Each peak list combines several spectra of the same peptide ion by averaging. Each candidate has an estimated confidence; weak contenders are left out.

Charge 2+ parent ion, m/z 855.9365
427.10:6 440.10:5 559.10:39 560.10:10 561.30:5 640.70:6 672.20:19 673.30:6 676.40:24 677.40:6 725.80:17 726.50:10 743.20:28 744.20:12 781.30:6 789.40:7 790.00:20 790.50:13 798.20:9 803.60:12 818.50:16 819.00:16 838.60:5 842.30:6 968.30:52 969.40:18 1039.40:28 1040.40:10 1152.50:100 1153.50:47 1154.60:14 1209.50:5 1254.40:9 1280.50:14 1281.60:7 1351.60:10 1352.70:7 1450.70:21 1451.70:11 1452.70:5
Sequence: KDVNPDEAVAIGAAVQGG, 99%
PTMs: none
Calculated mass: 1709.8584 Da
Bond coverage: 12 of 17
Source protein: Chaperone protein DnaK (dnaK, P0A6Y8)
Location: 363-380
Stretches of unproven order: K1-N4, P5-E7
Peak labels: 440.10 b4-NH3+, 559.10 y7+, 560.10 y7+ isotope, 640.70 b13++, 672.20 y8+, 673.30 y8+ isotope, 676.40 b14++, 725.80 b15++, 743.20 y9+, 744.20 y9+ isotope, 790.00 b16++, 798.20 b7+, 818.50 b17++, 842.30 y10+, 968.30 b9+, 969.40 b9+ isotope, 1039.40 b10+, 1040.40 b10+ isotope, 1152.50 b11+, 1153.50 b11+ isotope, 1209.50 b12+, 1254.40 y14+, 1280.50 b13+, 1281.60 b13+ isotope, 1351.60 b14+, 1352.70 b14+ isotope, 1450.70 b15+, 1451.70 b15+ isotope

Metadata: Biological source: Escherichia coli. Fragmentation: CID. Expect fragment mass errors of up to 0.5 m/z.